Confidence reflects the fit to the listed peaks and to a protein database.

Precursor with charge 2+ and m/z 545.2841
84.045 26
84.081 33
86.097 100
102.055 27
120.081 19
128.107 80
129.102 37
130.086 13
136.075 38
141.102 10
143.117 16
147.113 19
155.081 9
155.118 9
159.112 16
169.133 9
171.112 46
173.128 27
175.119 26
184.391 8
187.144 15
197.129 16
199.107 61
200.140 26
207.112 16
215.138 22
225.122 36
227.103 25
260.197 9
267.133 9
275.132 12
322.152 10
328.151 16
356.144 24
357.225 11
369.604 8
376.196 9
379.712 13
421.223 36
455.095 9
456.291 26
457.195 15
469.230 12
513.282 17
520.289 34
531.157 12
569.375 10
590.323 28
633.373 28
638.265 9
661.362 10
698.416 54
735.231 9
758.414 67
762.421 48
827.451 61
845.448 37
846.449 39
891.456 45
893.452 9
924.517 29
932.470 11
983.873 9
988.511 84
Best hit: TPEELVVM[+15.9949]R
Reliability: very high, 99%
Could also be: none in contention
PTMs: oxidation on M8
Chemical formula: C46H80N12O16S
Theoretical neutral mass: 1088.5536 Da
Share of listed intensity explained: 47%
Backbone bonds with an ion: 8 of 8
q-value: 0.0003
Protein: Xaa-Pro aminopeptidase (SAMN05444388_103261, A0A1M5KY96)
Position in protein: 207-215
Observed mass: 1088.554 Da
Residues whose order the peaks leave open: none
Peak labels:
imm. L/I	86.097
y8	988.511
b2	199.107
y6-CH4SO	698.416
y6	762.421
a2	171.112
y7	891.456
y3	421.223
y4	520.289
y8-CH4SO	924.517
y5	633.373
imm. E	102.055
imm. E-H2O	84.045
y4-CH4SO	456.291
y1	175.119
int PEE	356.144
p-CH4SO²⁺	513.282
b3	328.151
b4	457.195
int PEEL	469.230
y3-CH4SO	357.225
y5-CH4SO	569.375
y2	322.152

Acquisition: Organism of origin: Flavobacterium johnsoniae. The sample: strain: CJ1827 (streptomycin-resistant derivative of ATCC 17061); material: cell lysate; medium: Casitone Yeast Extract (CYE); extract: anti-GFP co-immunoprecipitation after DSSO cross-linking. For digestion, trypsin was used. Instrument: Q Exactive Plus. These are deconvoluted peaks, so an ion of higher charge, the precursor included, can appear at its 1+ m/z.